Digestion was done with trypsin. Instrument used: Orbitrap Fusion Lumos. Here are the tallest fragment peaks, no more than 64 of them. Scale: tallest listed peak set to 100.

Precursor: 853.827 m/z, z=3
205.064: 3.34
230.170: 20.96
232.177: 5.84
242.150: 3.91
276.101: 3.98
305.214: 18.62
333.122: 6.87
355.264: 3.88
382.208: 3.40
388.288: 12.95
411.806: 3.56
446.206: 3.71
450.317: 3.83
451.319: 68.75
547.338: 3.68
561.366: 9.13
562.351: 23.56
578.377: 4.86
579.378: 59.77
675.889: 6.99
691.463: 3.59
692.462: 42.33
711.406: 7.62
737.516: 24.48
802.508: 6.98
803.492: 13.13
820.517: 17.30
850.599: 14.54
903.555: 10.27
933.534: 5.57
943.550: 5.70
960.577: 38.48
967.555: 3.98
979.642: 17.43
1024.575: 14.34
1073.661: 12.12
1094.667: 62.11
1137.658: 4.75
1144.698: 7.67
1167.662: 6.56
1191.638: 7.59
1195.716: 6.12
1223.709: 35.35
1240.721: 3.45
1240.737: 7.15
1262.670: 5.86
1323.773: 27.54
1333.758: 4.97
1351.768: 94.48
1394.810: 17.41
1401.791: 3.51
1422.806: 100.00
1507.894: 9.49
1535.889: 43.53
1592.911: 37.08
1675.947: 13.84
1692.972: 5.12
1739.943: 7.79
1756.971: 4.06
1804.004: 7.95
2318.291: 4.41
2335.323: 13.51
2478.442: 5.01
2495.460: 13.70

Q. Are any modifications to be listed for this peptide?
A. Yes, list a TMTpro tag on the N-terminus, a TMTpro tag on K1, oxidation on M10 and a TMTpro tag on K14.

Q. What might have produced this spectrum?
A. [TMTpro]-K[TMTpro]IEDEQALGM[Oxidation]QLQK[TMTpro] - 0.99

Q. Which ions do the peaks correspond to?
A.
ion	m/z
internal-GM[Oxidation]	205.06
internal-QL	242.15
internal-M[Oxidation]Q	276.10
tag ion	305.21
internal-GM[Oxidation]Q	333.12
internal-LGM[Oxidation]Q	446.21
y1	451.32
y2-H2O	561.37
y2-NH3	562.35
y2	579.38
y3	692.46
b1	737.52
y4-H2O	802.51
y4-NH3	803.49
y4	820.52
b2	850.60
y5-CH4SO	903.56
y6-CH4SO	960.58
y5	967.56
b3	979.64
y6	1024.58
y7-CH4SO	1073.66
b4	1094.67
y7	1137.66
y8-CH4SO	1144.70
a5	1195.72
b5	1223.71
a6	1323.77
b6-H2O	1333.76
b6	1351.77
a7	1394.81
y10-CH4SO	1401.79
b7	1422.81
a8	1507.89
b8	1535.89
b9	1592.91
b10-CH4SO	1675.95
b10	1739.94
b11-CH4SO	1804.00

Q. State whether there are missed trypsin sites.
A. Yes, 1; the enzyme did not cut after K1.

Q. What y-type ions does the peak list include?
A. y1, y2, y3, y4, y5, y6 and y7.

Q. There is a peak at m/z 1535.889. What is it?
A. The ion b8 accounts for m/z 1535.889: the first 8 residues (KIEDEQAL), charge 1+.

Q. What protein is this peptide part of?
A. Myosin-4 (Myh4, Q5SX39), residues 1097 to 1110; it is shared, with other genes numbering 1.